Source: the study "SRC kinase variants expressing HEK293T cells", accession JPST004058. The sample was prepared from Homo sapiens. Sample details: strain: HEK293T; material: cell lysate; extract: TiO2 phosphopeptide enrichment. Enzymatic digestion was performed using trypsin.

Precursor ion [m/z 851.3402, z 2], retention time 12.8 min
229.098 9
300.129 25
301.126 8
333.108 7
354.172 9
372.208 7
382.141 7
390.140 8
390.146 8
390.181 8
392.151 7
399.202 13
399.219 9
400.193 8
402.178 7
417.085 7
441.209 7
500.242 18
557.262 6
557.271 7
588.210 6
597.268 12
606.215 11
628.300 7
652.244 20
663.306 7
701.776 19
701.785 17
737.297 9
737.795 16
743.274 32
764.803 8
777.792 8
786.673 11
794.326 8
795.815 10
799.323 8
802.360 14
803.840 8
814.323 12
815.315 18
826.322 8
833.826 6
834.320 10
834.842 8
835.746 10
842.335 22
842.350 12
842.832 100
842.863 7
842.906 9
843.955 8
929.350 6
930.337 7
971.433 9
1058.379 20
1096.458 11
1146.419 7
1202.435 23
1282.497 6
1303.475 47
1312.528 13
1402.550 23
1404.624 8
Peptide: NNAVTGSEDAHTDY[+79.9663]K
Estimated confidence: 0.99
PTMs: phosphorylation on Y14
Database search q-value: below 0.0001
From protein: UDP-N-acetylglucosamine transferase subunit ALG13 (ALG13, Q9NP73)
Position in protein: 397-411
Taxon: Homo sapiens
Observed mass: 1700.666 Da
Order not fixed by the main ion series: T12-D13, Y14-K15
Fragment ions: b2 at 229.098, b3 at 300.129, y2 at 390.140, b4 at 399.202, b5 at 500.242, b6 at 557.271, y4-H2O at 588.210, y4 at 606.215, y11++ at 652.244, y12++ at 701.776, y13++ at 737.297, y5 at 743.274, y14++ at 794.326, precursor-H3PO4++ at 802.360, y6 at 814.323, precursor-H2O++ at 842.335, precursor-NH3++ at 842.832, y7 at 929.350, y8 at 1058.379, b11 at 1096.458, y10 at 1202.435, y11 at 1303.475, b13 at 1312.528, y12 at 1402.550